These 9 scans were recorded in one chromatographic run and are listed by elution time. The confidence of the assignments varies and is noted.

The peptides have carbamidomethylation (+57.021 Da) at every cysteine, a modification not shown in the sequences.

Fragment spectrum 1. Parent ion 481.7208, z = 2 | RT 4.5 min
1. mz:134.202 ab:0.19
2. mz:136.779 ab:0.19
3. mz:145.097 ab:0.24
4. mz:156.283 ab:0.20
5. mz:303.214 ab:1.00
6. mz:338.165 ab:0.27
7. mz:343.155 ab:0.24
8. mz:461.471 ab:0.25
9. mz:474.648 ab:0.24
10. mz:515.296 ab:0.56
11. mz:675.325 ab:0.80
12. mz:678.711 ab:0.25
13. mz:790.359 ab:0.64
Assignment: ATDCPDKR
Certainty: 95%
Precursor mass error: -1.7 ppm
Peak labels: 303.214 = y2, 515.296 = y4, 675.325 = y5, 338.165 = y5++, 790.359 = y6, 145.097 = a2

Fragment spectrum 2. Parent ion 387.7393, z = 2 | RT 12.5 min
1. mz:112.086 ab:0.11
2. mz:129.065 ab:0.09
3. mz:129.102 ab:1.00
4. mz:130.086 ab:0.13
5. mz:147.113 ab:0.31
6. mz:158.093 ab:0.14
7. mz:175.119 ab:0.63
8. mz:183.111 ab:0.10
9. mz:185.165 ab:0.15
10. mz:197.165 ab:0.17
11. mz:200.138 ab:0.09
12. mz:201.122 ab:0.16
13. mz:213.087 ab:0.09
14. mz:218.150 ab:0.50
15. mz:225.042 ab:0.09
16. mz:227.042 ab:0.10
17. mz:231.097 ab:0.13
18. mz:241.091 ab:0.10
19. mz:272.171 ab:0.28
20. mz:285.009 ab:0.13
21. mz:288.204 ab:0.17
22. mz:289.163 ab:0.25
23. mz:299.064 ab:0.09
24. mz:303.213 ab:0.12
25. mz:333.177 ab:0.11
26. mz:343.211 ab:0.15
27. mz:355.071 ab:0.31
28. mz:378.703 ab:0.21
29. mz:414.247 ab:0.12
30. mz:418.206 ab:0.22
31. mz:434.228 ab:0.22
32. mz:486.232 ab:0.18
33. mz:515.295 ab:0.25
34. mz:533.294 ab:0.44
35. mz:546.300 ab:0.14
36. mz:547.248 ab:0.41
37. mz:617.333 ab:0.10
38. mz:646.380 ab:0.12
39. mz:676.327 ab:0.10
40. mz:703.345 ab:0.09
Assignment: none found

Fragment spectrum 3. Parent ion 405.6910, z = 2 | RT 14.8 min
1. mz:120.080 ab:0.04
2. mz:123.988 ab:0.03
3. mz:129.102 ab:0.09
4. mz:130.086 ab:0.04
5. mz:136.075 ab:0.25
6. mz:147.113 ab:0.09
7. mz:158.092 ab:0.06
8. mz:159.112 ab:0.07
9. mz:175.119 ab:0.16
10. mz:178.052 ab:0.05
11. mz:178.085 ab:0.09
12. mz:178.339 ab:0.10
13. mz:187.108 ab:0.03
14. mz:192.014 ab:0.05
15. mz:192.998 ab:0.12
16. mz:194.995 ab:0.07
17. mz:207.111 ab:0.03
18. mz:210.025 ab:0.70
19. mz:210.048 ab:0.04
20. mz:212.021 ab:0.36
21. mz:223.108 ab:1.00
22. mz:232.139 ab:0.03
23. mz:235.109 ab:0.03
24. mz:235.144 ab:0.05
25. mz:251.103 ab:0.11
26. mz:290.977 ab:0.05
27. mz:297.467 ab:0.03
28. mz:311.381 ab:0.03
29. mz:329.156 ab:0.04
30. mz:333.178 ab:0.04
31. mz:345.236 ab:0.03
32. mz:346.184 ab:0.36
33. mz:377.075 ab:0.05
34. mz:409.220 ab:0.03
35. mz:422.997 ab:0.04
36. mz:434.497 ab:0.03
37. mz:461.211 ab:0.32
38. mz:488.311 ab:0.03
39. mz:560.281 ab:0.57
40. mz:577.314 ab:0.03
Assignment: SYVDNGR
Certainty: 90%
Precursor mass error: +0.8 ppm
Peak labels: 175.119 = y1, 232.139 = y2, 346.184 = y3, 461.211 = y4, 560.281 = y5, 251.103 = b2, 158.092 = y1-NH3, 329.156 = y3-NH3, 223.108 = a2, 136.075 = Y immonium

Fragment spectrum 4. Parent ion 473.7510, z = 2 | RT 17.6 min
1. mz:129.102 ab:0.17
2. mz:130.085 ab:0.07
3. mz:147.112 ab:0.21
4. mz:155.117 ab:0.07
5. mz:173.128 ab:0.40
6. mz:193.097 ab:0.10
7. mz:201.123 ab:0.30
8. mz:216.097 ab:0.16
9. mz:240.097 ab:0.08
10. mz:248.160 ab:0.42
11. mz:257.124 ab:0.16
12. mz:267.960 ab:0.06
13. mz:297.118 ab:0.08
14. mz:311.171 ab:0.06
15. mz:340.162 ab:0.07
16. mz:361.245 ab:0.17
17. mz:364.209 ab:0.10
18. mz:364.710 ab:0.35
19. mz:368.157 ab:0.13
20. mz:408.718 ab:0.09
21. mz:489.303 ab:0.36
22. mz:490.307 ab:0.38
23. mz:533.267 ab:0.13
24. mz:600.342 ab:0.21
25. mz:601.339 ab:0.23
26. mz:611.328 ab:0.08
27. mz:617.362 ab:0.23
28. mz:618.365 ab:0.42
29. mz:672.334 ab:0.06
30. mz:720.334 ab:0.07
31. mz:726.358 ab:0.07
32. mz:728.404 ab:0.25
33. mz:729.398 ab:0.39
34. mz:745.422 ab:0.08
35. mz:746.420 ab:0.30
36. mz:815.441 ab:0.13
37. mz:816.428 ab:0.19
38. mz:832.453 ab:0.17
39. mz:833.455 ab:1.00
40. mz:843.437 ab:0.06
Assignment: LSNVAGETR
Certainty: 35%
Alternative assignments: NDVESVKR, 5%; something else, 60%
Peak labels, assuming the first: 533.267 = y5, 201.123 = b2, 173.128 = a2
Probable co-eluting peptide: LSQQGAITK (2+), giving 147.112 = y1, 248.160 = y2, 361.245 = y3, 489.303 = y5, 617.362 = y6, 745.422 = y7, 832.453 = y8

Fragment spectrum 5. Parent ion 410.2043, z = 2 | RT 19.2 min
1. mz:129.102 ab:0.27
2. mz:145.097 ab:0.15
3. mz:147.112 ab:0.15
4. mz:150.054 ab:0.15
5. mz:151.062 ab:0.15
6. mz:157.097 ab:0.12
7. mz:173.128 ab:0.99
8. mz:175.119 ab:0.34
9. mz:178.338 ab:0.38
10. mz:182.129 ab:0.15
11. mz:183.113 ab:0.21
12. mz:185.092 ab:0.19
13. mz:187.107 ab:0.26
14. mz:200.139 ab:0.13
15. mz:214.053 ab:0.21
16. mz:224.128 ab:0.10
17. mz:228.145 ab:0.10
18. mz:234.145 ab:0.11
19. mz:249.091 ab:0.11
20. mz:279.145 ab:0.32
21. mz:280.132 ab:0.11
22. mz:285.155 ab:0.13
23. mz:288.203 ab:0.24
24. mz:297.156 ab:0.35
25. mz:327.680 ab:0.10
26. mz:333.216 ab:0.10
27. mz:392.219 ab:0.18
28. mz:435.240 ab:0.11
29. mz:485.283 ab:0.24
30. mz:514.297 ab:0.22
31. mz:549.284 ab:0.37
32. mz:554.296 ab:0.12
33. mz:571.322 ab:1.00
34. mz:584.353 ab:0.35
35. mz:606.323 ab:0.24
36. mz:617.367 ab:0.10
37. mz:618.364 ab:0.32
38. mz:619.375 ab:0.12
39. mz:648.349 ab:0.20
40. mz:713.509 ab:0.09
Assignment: TM(ox)GPELR
Certainty: 65%
Alternative assignments: something else, 35%
Peak labels: 175.119 = y1, 288.203 = y2, 514.297 = y4, 571.322 = y5, 249.091 = b2, 554.296 = y5-NH3, 185.092 = b2-CH4SO

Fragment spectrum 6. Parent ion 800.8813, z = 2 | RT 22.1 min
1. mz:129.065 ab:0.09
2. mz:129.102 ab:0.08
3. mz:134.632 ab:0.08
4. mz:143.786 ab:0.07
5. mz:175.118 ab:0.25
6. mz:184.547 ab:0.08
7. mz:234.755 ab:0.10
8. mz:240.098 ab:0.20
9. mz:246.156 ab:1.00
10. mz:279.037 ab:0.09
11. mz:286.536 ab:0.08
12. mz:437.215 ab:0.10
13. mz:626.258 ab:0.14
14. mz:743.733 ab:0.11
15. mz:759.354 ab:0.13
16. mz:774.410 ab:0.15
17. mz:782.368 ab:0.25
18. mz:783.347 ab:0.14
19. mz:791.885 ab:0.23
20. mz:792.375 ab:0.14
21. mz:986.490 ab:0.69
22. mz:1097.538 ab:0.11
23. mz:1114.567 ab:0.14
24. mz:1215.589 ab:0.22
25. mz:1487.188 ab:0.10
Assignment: QQETQPDLEAGQTR
Certainty: 90%
Precursor mass error: -0.5 ppm
Peak labels: 175.118 = y1, 774.410 = y7, 986.490 = y9, 1114.567 = y10, 1215.589 = y11, 1097.538 = y10-NH3, 240.098 = b2-NH3, 791.885 = prec-H2O++, 792.375 = prec-NH3++, 129.065 = AG internal

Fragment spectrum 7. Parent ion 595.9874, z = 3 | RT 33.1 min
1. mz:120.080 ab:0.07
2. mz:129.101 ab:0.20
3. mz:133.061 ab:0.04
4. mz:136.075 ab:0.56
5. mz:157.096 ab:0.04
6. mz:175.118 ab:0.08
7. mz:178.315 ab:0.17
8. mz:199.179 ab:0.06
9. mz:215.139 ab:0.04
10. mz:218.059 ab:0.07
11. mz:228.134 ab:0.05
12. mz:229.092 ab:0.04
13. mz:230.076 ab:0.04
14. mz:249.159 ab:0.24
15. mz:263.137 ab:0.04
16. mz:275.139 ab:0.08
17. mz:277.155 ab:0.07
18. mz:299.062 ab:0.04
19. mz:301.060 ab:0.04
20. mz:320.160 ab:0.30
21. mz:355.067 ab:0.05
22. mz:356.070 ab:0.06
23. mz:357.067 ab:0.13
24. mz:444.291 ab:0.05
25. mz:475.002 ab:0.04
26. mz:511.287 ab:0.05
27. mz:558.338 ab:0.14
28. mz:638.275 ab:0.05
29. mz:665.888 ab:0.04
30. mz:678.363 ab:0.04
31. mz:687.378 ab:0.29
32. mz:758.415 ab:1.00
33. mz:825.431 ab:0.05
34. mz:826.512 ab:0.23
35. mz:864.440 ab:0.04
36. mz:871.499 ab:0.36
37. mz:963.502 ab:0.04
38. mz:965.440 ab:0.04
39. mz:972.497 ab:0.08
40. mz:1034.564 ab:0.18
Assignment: unidentified
Seems to contain ions of: GVYIAENGLVR (2+), giving 157.096 = b2, 175.118 = y1, 320.160 = b3, 444.291 = y4, 558.338 = y5, 687.378 = y6, 758.415 = y7, 871.499 = y8, 1034.564 = y9

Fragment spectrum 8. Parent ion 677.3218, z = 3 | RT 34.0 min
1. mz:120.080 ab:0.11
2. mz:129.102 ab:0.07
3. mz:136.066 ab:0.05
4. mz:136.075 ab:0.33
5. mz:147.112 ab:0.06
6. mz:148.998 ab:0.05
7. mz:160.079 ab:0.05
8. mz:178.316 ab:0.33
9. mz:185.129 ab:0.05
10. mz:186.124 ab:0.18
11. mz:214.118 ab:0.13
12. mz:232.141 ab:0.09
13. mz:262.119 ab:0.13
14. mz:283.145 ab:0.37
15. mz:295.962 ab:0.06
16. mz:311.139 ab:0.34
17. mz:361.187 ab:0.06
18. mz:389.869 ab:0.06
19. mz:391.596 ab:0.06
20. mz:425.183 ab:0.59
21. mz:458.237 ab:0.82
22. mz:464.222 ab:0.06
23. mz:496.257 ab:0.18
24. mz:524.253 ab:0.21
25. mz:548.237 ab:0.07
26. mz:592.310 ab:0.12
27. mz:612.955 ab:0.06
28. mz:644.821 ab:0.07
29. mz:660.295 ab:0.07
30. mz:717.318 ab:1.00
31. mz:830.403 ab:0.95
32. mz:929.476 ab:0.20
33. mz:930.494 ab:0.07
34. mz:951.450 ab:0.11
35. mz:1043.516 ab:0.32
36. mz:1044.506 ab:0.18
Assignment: not identified
Seems to contain ions of: YFNVIGSDPEGR (2+), giving 232.141 = y2, 311.139 = b2, 425.183 = b3, 458.237 = y4, 524.253 = b4, 660.295 = y6, 717.318 = y7, 830.403 = y8, 1043.516 = y10

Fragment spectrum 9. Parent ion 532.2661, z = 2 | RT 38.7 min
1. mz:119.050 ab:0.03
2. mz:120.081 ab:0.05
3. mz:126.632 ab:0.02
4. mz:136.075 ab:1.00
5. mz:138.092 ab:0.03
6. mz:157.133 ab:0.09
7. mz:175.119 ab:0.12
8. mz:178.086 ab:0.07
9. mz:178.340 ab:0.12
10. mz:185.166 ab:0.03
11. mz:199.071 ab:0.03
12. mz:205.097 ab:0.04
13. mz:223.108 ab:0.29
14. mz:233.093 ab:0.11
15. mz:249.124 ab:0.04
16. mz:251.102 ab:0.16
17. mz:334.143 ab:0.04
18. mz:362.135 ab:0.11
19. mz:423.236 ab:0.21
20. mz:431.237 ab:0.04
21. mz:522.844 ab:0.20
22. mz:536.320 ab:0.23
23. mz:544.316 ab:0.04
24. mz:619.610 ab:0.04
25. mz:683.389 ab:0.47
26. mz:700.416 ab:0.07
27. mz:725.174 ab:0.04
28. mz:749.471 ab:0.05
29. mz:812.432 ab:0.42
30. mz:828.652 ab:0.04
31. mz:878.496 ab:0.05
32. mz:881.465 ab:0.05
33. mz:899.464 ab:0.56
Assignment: no reliable match
Seems to contain ions of: YSEFLTFR (2+), giving 175.119 = y1, 251.102 = b2, 423.236 = y3, 536.320 = y4, 683.389 = y5, 812.432 = y6, 899.464 = y7

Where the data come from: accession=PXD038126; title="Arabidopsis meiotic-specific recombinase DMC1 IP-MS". The sample under study is from Arabidopsis thaliana. Sample conditions: treatment: anti-FLAG immunoprecipitation. The digest was prepared with trypsin. Measured on Orbitrap Fusion Lumos (HCD).